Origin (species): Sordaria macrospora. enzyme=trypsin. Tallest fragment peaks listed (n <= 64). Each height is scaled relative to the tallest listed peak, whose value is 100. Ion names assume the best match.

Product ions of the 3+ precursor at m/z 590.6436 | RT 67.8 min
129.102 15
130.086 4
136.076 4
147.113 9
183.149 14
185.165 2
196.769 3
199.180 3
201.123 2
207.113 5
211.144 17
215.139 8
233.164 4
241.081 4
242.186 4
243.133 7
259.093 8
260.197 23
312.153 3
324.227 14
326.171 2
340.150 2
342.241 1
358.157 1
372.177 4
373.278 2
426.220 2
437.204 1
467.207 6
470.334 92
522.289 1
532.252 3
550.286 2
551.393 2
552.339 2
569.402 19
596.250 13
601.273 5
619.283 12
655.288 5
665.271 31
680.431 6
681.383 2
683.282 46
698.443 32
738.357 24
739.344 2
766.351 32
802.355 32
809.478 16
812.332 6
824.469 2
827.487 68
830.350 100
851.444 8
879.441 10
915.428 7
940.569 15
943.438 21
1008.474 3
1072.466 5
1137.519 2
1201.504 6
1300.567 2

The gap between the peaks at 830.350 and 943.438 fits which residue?
Gap 113.088: leucine or isoleucine (L/I), residue mass 113.084.

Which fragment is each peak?
ion	m/z
b6	830.350
y4	470.334
y7	827.487
b5	683.282
y6	698.443
a6	802.355
b6-CH4SO	766.351
b5-H2O	665.271
y2	260.197
b7	943.438
y5	569.402
PI internal	211.144
y7-H2O	809.478
y8	940.569
y1-H2O	129.102
PI-CO internal	183.149
PIL internal	324.227
b4	596.250
b5-CH4SO	619.283
b7-CH4SO	879.441
y1	147.113
LE-CO internal	215.139
EE internal	259.093
LE internal	243.133
b6-H2O	812.332
y6-H2O	680.431
b3	467.207
a5	655.288
imm Y	136.076
y1-NH3	130.086
EE-H2O internal	241.081
y2-H2O	242.186
LEE internal	372.177
b4-CH4SO	532.252
b8-CH4SO	1008.474
b9-CH4SO	1137.519
y3	373.278
EVP internal	326.171

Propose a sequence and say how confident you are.
RM(+15.99)YESFLEEVPILK, very high

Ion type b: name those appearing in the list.
b3, b4, b5, b6 and b7.

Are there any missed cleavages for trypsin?
1, namely after R1.

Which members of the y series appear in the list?
y1, y2, y3, y4, y5, y6, y7 and y8.